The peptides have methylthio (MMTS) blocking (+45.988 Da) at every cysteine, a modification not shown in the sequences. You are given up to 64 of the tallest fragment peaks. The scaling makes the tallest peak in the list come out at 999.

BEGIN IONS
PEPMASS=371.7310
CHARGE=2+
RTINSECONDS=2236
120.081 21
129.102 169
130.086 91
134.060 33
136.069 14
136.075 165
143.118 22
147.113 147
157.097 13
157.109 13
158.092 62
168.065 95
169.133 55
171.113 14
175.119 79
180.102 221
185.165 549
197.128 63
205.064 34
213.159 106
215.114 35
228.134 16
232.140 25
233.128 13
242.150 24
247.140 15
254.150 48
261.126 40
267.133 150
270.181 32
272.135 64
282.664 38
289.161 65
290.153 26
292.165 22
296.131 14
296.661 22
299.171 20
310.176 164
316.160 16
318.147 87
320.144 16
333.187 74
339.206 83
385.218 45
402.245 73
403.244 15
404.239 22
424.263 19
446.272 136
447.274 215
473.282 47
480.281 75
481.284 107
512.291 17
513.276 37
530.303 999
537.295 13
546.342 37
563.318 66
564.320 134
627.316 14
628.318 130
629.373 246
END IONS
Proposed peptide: IVGALGGR, 0.99
PTMs: none
Elemental formula: C32H59N11O9
Theoretical neutral mass: 741.4497 Da
Precursor mass error: -3.1 ppm
Matched intensity: 50%
Cleavages seen: 7 of 7
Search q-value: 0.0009
Organism: Marchantia polymorpha
Order not shown by the fragments: none
Fragment assignments: 530.30: y6, 185.17: a2, 629.37: y7, 129.10: internal-VG-CO, 213.16: b2, 175.12: y1, 402.25: y4, 289.16: y3, 272.14: y3-NH3, 158.09: y1-NH3, 473.28: y5, 385.22: y4-NH3, 513.28: y6-NH3, 215.11: y2-NH3, 270.18: b3, 232.14: y2, 242.15: internal-GAL, 143.12: internal-LG-CO, 299.17: internal-GALG, 228.13: internal-VGA, 171.11: internal-LG, 157.10: internal-VG, 157.11: y1-H2O

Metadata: Sampled organism(s): Marchantia polymorpha. Protease for the digest: trypsin. Instrument used: Orbitrap Exploris 480. Fragmentation used: HCD.